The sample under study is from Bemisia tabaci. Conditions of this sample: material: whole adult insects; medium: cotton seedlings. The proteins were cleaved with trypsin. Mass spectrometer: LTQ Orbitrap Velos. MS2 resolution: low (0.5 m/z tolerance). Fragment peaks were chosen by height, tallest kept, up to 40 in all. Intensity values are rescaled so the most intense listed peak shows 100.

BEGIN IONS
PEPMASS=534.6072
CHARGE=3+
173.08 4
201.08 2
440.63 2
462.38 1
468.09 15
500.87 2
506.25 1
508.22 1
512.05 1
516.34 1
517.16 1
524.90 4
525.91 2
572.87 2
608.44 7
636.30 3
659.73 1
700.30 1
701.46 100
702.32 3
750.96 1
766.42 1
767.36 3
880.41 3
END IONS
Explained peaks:
- 701.46: y11(2+)
- 468.09: y11(3+)
- 608.44: y10(2+)
- 173.08: a2
- 201.08: b2
- 572.87: y9(2+)
ID: TVWAEHLAEDFKR, high
Formula: C73H108N20O21
Error: -0.0 ppm
Matched intensity: 80%
Protein match: Ribosomal protein L3 (BEMITA_LOCUS11336, A0A9P0AJ42)
Location: 105-117